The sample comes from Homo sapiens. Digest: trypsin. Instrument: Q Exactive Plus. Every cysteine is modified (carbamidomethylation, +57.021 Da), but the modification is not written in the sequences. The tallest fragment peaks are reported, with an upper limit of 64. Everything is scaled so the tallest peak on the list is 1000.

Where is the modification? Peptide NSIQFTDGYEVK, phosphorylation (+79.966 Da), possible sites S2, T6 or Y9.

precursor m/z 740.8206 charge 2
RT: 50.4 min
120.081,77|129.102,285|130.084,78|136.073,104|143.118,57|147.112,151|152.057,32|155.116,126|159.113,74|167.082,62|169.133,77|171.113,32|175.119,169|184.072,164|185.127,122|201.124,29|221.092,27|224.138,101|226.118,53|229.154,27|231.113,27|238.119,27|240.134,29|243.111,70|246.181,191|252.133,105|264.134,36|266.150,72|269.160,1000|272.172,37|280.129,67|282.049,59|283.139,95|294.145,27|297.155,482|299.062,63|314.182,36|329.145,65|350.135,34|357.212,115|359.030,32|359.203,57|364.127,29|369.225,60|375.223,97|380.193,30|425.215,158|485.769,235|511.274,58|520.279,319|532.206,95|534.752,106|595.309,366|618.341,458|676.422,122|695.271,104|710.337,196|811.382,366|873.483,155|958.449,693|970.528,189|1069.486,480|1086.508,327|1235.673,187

The ion evidence from y7 at 811.382, y8 at 958.449 and y9 at 1086.508 matches a modified S2 and not a modification on T6. y5 at 595.309, y7 at 811.382 and y8 at 958.449 can be matched with the modification on S2, but not with it on Y9. It sits on S2: NS(+79.97)IQFTDGYEVK.

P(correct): 99%
Explained peaks: 120.08 imm(F), 129.10 y1-H2O, 136.07 imm(Y), 147.11 y1, 184.07 b2-H3PO4, 221.09 GY internal, 229.15 y2-NH3, 246.18 y2, 282.05 b2, 297.16 b3-H3PO4, 350.14 GYE internal, 357.21 y3-H2O, 375.22 y3, 425.22 b4-H3PO4, 520.28 y4-H2O, 534.75 y9-H2O++, 595.31 y5, 710.34 y6, 811.38 y7, 958.45 y8, 1069.49 y9-NH3, 1086.51 y9